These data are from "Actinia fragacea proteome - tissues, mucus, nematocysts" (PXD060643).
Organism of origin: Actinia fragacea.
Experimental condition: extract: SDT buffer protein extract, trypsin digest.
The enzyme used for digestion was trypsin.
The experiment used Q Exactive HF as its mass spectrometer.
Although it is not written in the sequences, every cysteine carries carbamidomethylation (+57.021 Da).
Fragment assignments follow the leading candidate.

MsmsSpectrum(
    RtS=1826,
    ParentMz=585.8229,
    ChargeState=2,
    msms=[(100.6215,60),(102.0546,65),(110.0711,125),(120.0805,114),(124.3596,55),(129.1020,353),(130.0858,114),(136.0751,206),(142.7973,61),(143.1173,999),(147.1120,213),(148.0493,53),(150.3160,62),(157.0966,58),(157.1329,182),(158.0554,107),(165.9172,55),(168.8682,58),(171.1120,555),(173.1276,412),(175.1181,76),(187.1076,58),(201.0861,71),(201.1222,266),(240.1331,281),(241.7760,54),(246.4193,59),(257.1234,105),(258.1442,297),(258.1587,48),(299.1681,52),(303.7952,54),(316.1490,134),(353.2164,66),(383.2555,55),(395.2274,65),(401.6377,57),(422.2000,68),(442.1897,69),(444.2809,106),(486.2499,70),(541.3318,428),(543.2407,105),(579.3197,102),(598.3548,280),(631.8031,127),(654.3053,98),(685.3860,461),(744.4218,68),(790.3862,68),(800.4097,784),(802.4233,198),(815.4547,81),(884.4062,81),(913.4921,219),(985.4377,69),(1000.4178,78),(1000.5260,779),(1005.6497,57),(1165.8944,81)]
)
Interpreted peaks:
147.1120	y(1) +K
444.2809	y(4) +PTV
541.3318	y(5) +P
598.3548	y(6) +G
685.3860	y(7) +S
800.4097	y(8) +D
913.4921	y(9) +L
1000.5260	y(10) +S
171.1120	b(2) +AV
258.1442	b(3) +S
486.2499	b(5) +LD
129.1020	y(1)-H2O
130.0858	y(1)-NH3
240.1331	b(3)-H2O
353.2164	b(4)-H2O
143.1173	a(2)
173.1276	internal SL-CO
187.1076	internal VS
201.1222	internal SL
316.1490	internal SLD
395.2274	internal PPTV
Likeliest peptide: AVSLDSGPPTVK
Posterior probability: 99%
PTMs: none
Monoisotopic mass: 1169.6292 Da
Mass error: +1.7 ppm
Matched intensity: 68%
Cleavages seen: 8 of 11
From protein: Uncharacterized protein LOC116290248 (LOC116290248, A0A6P8HKI2)
Location: 307-318
Neutral mass: 1169.631 Da
Residues the ladder does not order: A1-V2, P9-V11